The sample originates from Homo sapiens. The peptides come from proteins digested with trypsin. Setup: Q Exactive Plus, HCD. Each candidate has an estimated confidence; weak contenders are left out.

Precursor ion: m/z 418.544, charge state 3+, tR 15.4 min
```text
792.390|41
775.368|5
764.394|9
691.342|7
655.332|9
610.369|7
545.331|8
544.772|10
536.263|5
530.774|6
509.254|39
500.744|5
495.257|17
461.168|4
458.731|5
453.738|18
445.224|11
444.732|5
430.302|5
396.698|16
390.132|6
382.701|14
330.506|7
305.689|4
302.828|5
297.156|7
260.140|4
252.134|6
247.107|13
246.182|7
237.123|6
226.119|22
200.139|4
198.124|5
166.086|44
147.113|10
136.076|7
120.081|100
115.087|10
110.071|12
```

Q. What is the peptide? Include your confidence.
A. TWRPNHPQAF
Certainty: 99%
Also possible: none

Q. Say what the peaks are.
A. 120.08 [immonium F], 166.09 [y1], 792.39 [b6], 509.25 [b8(2+)], 226.12 [internal PQ], 396.70 [b6(2+)], 110.07 [immonium H], 445.22 [b7(2+)], 544.77 [b9(2+)], 764.39 [a6], 655.33 [b5], 297.16 [internal PQA], 237.12 [y2], 198.12 [internal PQ-CO], 775.37 [b6-NH3], 536.26 [b9-NH3(2+)], 500.74 [b8-NH3(2+)], 260.14 [a2]

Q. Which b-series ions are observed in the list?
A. b5, b6, b7, b8 and b9.

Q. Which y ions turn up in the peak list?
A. y1 and y2.